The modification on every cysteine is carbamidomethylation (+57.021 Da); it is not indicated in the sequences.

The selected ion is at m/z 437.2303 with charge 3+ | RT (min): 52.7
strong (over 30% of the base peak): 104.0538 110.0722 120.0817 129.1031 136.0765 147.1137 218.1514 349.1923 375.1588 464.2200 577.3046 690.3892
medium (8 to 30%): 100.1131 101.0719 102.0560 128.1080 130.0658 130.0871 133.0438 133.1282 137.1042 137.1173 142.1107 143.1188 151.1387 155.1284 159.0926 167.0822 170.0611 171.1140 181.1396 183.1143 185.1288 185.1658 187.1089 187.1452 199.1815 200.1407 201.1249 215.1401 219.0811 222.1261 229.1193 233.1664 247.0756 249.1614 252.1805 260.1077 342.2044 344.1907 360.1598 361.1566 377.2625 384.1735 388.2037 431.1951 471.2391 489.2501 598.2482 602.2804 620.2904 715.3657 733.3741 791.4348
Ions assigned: y(1) 147.1137, y(2) 218.1514, y(3) 349.1923, y(4) 464.2200, y(5) 577.3046, y(6) 690.3892, y(7) 791.4348, b(3) 388.2037, b(5) 620.2904, b(6) 733.3741, y(1)-H2O 129.1031, y(1)-NH3 130.0871, y(2)-H2O 200.1407, y(2)-NH3 201.1249, b(5)-H2O 602.2804, b(6)-H2O 715.3657, internal LLD 342.2044, internal LDM 360.1598, internal QMT 361.1566, internal LDMA 431.1951, internal KQMT 489.2501, immonium Q 101.0719, immonium M 104.0538
Leading candidate: MKQMTLLDMAK [99%]
Monoisotopic mass: 1308.6604 Da; Error: +6.6 ppm; Intensity explained: 48%; Bond coverage: 8 of 10; Protein match: Tyrosine-protein kinase BAZ1B (BAZ1B, Q9UIG0); Protein's organism: Homo sapiens; Stretches of unproven order: M1-Q3

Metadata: The material is from Homo sapiens. The peptides come from proteins digested with trypsin. The technique used to fragment the peptides was HCD.